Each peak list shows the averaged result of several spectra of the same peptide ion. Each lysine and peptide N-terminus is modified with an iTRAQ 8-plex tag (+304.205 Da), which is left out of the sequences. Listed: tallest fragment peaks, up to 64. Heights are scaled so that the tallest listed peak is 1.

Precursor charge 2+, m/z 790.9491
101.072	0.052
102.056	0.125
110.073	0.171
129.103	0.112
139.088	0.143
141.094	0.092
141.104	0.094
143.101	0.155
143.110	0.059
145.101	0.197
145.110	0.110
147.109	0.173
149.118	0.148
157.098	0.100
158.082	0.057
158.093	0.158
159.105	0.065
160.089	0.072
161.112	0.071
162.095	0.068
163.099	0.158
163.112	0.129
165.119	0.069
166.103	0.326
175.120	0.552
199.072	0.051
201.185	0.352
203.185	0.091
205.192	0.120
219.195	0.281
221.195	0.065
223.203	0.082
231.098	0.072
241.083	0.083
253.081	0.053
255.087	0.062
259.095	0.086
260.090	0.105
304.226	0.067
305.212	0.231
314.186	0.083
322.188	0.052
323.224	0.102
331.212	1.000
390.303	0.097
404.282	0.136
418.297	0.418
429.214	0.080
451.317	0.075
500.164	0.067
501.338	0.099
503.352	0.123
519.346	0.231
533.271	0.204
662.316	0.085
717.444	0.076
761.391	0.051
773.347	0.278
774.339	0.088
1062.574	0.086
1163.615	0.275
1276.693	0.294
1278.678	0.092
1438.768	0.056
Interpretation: ITSTLQQAASTR
ID confidence: 90%
Bond coverage: 4 of 11
Protein match: DNA topoisomerase 1 (topA, P06612)
Location: 285-296
Species: Escherichia coli
Stretches of unproven order: S3-L5, Q6-T11
Annotation: 175.120 (y1 +R); 761.391 (y7); 1062.574 (y10 +STL); 1163.615 (y11 +T); 418.297 (b1 +I); 519.346 (b2 +T); 158.093 (y1-NH3); 501.338 (b2-H2O); 390.303 (a1); 101.072 (imm(Q)); 305.212 (intact tag)

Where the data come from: The biological material was derived from Escherichia coli. Fragmented by HCD.